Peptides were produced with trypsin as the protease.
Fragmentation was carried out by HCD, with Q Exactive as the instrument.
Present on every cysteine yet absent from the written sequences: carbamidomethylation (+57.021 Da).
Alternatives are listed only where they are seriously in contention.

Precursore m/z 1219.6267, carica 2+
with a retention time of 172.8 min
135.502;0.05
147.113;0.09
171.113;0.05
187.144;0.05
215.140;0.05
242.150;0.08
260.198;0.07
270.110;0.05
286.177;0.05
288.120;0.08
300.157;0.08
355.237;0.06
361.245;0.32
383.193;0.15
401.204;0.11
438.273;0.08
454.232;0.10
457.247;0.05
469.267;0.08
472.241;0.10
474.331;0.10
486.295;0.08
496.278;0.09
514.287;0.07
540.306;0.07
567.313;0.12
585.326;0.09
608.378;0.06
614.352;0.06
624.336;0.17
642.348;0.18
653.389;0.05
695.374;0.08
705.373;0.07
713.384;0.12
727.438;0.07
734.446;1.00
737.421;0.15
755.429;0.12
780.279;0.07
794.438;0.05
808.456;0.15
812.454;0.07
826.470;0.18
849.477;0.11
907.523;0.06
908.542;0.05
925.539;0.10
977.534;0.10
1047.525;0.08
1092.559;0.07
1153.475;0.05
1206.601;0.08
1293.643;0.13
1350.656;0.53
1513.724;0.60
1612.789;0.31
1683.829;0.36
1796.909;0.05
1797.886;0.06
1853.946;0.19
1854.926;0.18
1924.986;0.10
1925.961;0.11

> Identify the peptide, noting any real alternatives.
LGETLAGLAVYGSNDQDPYITLK
Est. probability: 99%

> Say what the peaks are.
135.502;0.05 [unknown]
147.113;0.09 [y1]
171.113;0.05 [b2]
187.144;0.05 [int(TL-CO)]
215.140;0.05 [int(TL)]
242.150;0.08 [int(LAG)]
260.198;0.07 [y2]
270.110;0.05 [int(GET-H2O)]
286.177;0.05 [int(TLA)]
288.120;0.08 [int(GET)]
300.157;0.08 [b3]
355.237;0.06 [int(LAGL)]
361.245;0.32 [y3]
383.193;0.15 [b4-H2O]
401.204;0.11 [b4]
438.273;0.08 [unknown]
454.232;0.10 [unknown]
457.247;0.05 [unknown]
469.267;0.08 [unknown]
472.241;0.10 [unknown]
474.331;0.10 [y4]
486.295;0.08 [a5]
496.278;0.09 [b5-H2O]
514.287;0.07 [b5]
540.306;0.07 [unknown]
567.313;0.12 [b6-H2O]
585.326;0.09 [b6]
608.378;0.06 [unknown]
614.352;0.06 [a7]
624.336;0.17 [b7-H2O]
642.348;0.18 [b7]
653.389;0.05 [unknown]
695.374;0.08 [unknown]
705.373;0.07 [unknown]
713.384;0.12 [unknown]
727.438;0.07 [a8]
734.446;1.00 [y6]
737.421;0.15 [b8-H2O]
755.429;0.12 [b8]
780.279;0.07 [unknown]
794.438;0.05 [unknown]
808.456;0.15 [b9-H2O]
812.454;0.07 [unknown]
826.470;0.18 [b9]
849.477;0.11 [y7]
907.523;0.06 [b10-H2O]
908.542;0.05 [unknown]
925.539;0.10 [b10]
977.534;0.10 [y8]
1047.525;0.08 [unknown]
1092.559;0.07 [y9]
1153.475;0.05 [unknown]
1206.601;0.08 [y10]
1293.643;0.13 [y11]
1350.656;0.53 [y12]
1513.724;0.60 [y13]
1612.789;0.31 [y14]
1683.829;0.36 [y15]
1796.909;0.05 [y16]
1797.886;0.06 [unknown]
1853.946;0.19 [y17]
1854.926;0.18 [unknown]
1924.986;0.10 [y18]
1925.961;0.11 [unknown]

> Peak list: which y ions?
y1, y2, y3, y4, y6, y7, y8, y9, y10, y11, y12, y13, y14, y15, y16, y17 and y18.

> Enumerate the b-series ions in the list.
b2, b3, b4, b5, b6, b7, b8, b9 and b10.